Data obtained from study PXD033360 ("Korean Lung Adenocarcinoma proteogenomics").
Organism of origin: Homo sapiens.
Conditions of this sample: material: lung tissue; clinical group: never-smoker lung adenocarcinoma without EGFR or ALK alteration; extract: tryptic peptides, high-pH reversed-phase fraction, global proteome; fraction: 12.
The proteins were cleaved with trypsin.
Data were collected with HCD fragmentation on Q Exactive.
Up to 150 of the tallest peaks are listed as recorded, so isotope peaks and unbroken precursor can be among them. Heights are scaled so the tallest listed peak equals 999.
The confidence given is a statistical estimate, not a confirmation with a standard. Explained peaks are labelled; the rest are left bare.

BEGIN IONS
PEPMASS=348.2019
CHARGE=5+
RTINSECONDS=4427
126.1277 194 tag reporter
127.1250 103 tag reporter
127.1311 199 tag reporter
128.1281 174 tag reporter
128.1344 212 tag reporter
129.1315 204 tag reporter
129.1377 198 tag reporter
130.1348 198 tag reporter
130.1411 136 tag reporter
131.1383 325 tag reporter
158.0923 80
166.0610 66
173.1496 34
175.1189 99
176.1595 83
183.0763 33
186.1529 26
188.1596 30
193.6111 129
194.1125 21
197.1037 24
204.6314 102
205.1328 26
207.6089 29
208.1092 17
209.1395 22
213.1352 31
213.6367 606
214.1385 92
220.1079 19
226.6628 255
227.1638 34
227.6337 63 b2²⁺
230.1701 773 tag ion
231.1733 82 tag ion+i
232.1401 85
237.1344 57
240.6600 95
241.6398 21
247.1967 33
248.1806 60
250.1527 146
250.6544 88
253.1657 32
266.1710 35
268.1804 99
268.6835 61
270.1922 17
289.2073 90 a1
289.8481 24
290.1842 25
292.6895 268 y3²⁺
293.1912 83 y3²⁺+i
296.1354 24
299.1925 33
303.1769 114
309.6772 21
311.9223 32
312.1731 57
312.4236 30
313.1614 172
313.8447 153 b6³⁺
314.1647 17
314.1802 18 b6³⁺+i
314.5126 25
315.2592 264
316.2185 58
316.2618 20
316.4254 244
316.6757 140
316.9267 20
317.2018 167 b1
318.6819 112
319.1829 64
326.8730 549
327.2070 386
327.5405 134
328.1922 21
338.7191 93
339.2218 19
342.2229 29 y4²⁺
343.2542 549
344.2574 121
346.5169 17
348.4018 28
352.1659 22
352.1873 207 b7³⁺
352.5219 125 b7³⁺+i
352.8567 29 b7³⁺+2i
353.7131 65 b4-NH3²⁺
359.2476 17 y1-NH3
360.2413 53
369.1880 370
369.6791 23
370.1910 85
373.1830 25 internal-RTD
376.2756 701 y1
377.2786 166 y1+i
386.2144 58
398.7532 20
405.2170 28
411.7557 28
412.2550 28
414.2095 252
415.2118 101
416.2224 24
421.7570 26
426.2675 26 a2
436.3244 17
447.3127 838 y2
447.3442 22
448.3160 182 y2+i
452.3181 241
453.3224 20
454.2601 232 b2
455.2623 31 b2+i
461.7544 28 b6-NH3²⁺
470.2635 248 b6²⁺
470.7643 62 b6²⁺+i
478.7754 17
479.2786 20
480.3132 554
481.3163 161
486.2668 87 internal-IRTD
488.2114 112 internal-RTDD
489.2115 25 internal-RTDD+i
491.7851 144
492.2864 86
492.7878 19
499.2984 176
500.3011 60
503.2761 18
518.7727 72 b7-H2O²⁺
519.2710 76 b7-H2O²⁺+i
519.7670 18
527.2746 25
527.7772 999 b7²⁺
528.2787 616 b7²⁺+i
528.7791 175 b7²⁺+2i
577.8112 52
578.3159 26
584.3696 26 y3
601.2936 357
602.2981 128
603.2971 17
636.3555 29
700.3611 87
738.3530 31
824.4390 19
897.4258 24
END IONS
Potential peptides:
1) (+229.16)-SHIRTDDVHAK(+229.16)	very high, 99%
PTMs: a TMT 6/10/11-plex tag on the N-terminus and a TMT 6/10/11-plex tag on K11
Molecular formula: C69[13C]8H127N21[15N]2O22
Explained intensity: 48%
Cleavages seen: 7 of 10
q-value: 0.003
Protein match: ATP-dependent RNA helicase DDX1 (DDX1, Q92499)
Residues: 462-472
Neutral mass: 1735.973 Da
Order not shown by the fragments: I3-D6